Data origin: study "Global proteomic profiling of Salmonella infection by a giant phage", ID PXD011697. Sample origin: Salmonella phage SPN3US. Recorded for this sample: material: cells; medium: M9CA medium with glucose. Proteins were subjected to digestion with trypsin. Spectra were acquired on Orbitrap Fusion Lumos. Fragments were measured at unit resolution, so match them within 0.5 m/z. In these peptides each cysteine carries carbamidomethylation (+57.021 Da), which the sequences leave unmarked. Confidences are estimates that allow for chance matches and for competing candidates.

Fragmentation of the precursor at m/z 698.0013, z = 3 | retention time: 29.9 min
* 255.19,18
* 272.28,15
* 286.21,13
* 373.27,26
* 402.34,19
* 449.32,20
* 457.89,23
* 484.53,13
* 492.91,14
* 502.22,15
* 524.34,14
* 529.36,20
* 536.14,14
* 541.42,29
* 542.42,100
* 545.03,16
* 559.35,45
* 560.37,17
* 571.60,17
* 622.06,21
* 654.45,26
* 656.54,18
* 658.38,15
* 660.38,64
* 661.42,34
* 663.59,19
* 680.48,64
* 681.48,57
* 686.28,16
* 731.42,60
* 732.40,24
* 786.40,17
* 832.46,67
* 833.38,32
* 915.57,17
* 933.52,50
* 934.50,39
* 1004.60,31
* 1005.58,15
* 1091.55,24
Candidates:
#1 REKDEQQSSATTATGETPR (99%)
Formula: C82H138N28O36
Mass error: -0.4 ppm
Backbone bonds with an ion: 15 of 18
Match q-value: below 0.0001
Precursor neutral mass: 2090.982 Da
Fragment annotation:
* 255.19,18 "y2-NH3+"
* 272.28,15 "y2+"
* 286.21,13 "b2+"
* 373.27,26 "y3+"
* 402.34,19 "unassigned"
* 449.32,20 "unassigned"
* 457.89,23 "b7++"
* 484.53,13 "unassigned"
* 492.91,14 "unassigned"
* 502.22,15 "y4+"
* 524.34,14 "unassigned"
* 529.36,20 "b4+"
* 536.14,14 "unassigned"
* 541.42,29 "unassigned"
* 542.42,100 "unassigned"
* 545.03,16 "b9++"
* 559.35,45 "y5+"
* 560.37,17 "y5+ M+1"
* 571.60,17 "unassigned"
* 622.06,21 "b11-H2O++"
* 654.45,26 "unassigned"
* 656.54,18 "unassigned"
* 658.38,15 "b5+"
* 660.38,64 "y6+"
* 661.42,34 "y6+ M+1"
* 663.59,19 "unassigned"
* 680.48,64 "unassigned"
* 681.48,57 "unassigned"
* 686.28,16 "unassigned"
* 731.42,60 "y7+"
* 732.40,24 "y7+ M+1"
* 786.40,17 "b6+"
* 832.46,67 "y8+"
* 833.38,32 "y8+ M+1"
* 915.57,17 "unassigned"
* 933.52,50 "y9+"
* 934.50,39 "y9+ M+1"
* 1004.60,31 "y10+"
* 1005.58,15 "y10+ M+1"
* 1091.55,24 "y11+"